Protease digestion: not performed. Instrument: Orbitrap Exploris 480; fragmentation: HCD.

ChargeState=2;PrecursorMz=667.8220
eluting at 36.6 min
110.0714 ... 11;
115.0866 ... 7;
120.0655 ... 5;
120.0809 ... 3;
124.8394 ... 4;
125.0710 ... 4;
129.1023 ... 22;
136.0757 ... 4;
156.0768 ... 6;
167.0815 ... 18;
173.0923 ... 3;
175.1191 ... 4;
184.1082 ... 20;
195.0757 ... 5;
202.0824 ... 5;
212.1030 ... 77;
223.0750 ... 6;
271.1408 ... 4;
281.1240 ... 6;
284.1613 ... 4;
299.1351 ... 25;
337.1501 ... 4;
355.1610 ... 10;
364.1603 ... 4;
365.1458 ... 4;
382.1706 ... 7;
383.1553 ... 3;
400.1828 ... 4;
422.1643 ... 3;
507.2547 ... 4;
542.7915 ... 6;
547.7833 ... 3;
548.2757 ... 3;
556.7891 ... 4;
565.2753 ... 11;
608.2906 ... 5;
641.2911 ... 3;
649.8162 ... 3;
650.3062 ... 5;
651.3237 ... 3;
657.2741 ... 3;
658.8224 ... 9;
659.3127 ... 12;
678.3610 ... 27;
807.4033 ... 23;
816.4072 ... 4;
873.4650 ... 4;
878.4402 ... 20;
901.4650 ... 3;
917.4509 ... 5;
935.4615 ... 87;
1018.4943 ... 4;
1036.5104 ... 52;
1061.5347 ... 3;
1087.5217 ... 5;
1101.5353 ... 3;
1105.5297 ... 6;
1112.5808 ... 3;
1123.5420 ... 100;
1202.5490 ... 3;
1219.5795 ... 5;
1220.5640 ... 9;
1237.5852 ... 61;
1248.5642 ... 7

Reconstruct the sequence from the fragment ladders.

The precursor at m/z 667.8220, charge 2+, has a neutral mass of 1333.629 Da.

The y series is read from the C-terminus and starts from water plus a proton (19.018):
y1 120.0655: +101.0477 = T
y2 223.0750: +103.0095 = C
y? 565.2753: +342.2003 = maybe R + W; order not shown
y? 678.3610: +113.0857 = L/I
y? 807.4033: +129.0423 = E
y? 878.4402: +71.0369 = A
y? 935.4615: +57.0213 = G
y? 1036.5104: +101.0489 = T
y? 1123.5420: +87.0316 = S
y? 1237.5852: +114.0432 = N
Spacing between the final y ion and MH+: 97.05 = P

Starting from a proton (1.007), the b series reads from the N-terminus:
b2 212.1030: +211.0957 = maybe N + P; order not shown
b3 299.1351: +87.0321 = S
b4 400.1828: +101.0477 = T

What the steps support is PNSTGAEL[gap 342.2003]CT; they leave the rest open. Mass does not tell L from I, so L stands for either.

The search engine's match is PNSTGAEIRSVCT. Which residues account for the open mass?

Gap 342.2003 -> RSV (342.202)
Total: 1333.630 Da calculated, 1333.629 Da from the precursor.

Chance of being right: 99%
Interpreted peaks: 120.0655 [y1] | 223.0750 [y2] | 565.2753 [y5] | 678.3610 [y6] | 807.4033 [y7] | 878.4402 [y8] | 935.4615 [y9] | 1036.5104 [y10] | 1123.5420 [y11] | 1237.5852 [y12] | 212.1030 [b2] | 299.1351 [b3] | 400.1828 [b4] | 507.2547 [b10++] | 556.7891 [b11++] | 608.2906 [b12++] | 917.4509 [y9-H2O] | 1018.4943 [y10-H2O] | 1105.5297 [y11-H2O] | 1219.5795 [y12-H2O] | 1220.5640 [y12-NH3] | 195.0757 [b2-NH3] | 281.1240 [b3-H2O] | 382.1706 [b4-H2O] | 383.1553 [b4-NH3] | 547.7833 [b11-H2O++] | 548.2757 [b11-NH3++] | 184.1082 [a2] | 271.1408 [a3] | 658.8224 [prec-H2O++] | 659.3127 [prec-NH3++] | 202.0824 [NS internal]